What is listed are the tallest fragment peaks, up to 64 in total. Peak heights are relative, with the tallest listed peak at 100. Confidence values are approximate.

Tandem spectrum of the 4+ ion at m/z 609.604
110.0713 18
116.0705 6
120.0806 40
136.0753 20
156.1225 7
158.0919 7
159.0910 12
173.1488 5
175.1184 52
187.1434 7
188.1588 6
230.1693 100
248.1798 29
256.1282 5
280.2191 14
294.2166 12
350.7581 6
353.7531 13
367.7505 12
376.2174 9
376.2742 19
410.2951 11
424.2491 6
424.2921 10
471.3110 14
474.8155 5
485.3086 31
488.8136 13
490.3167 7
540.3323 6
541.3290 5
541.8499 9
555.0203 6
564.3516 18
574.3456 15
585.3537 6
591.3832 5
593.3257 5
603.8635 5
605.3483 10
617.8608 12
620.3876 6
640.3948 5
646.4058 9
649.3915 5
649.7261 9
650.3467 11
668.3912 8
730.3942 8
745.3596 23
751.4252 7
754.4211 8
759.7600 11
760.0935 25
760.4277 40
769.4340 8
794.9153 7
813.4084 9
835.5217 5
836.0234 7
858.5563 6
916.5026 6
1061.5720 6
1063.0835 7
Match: [TMT6plex]-K[TMT6plex]FLEGNSVK[TMT6plex]PASWER, confident
Calculated monoisotopic mass: 2434.3941 Da; Matched intensity: 45%; Bond coverage: 10 of 14; Protein: Phosphoinositide 3-kinase adapter protein 1 (Pik3ap1, Q9EQ32); Position in protein: 488-502; Order not shown by the fragments: G5-N6, V8-K9, P10-A11, W13-E14
Assignments: immonium F at 120.0806; y1-NH3+ at 158.0919; immonium W at 159.0910; y1+ at 175.1184; tag ion at 230.1693; internal PAS at 256.1282; b1++ at 294.2166; b2++ at 367.7505; b3++ at 424.2921; b4++ at 488.8136; b9+++ at 564.3516; b6++ at 574.3456; precursor-NH3++++ at 605.3483; b7++ at 617.8608; b11+++ at 620.3876; b12+++ at 649.3915; b12+++ isotope at 649.7261; y11++ at 730.3942; y6+ at 745.3596; y12++ at 794.9153

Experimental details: This one is from Mus musculus. Sample conditions: material: CD4+ T cell blasts; extract: streptavidin affinity purification; mixed: p110δ-AviTag vs control pull-down, unstimulated vs TCR-stimulated. Cleavage enzyme: trypsin. Run on Q Exactive Plus, fragmented with HCD.